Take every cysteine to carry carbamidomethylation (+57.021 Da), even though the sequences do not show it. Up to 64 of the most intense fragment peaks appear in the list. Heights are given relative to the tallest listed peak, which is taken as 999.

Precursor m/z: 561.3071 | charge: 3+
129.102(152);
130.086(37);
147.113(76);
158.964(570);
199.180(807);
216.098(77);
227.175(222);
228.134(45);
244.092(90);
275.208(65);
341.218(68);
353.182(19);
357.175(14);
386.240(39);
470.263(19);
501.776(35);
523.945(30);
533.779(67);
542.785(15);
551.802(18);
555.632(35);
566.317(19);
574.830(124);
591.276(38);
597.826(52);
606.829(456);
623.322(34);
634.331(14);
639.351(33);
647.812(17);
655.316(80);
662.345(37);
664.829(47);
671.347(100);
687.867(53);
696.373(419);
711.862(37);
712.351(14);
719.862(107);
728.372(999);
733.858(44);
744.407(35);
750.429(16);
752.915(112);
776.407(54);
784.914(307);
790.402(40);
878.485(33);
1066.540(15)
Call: LLNEPAERHTM(ox)VKK, probable
Mods: oxidation on M11
Molecular formula: C72H124N22O22S
Calculated mass: 1680.8981 Da
Mass error: +0.8 ppm
Bond coverage: 6 of 13
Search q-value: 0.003
Order taken from the database: P5-V12
Ion assignments: y1-H2O 129.102, y1-NH3 130.086, y1 147.113, a2 199.180, NE-CO internal 216.098, b2 227.175, LN internal 228.134, NE internal 244.092, y2 275.208, b3 341.218, LNE internal 357.175, b4 470.263, precursor-NH3+++ 555.632, y10-CH4SO++ 574.830, y10-H2O++ 597.826, y10++ 606.829, y11-CH4SO++ 639.351, y11-H2O++ 662.345, y11++ 671.347, y12-CH4SO++ 696.373, y12-NH3++ 719.862, y12++ 728.372, y13-CH4SO++ 752.915, y13-NH3++ 776.407, y13++ 784.914

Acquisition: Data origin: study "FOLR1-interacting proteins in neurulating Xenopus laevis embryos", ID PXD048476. Organism: Xenopus laevis. The peptides result from digestion with trypsin. Mass spectrometer used: Q Exactive.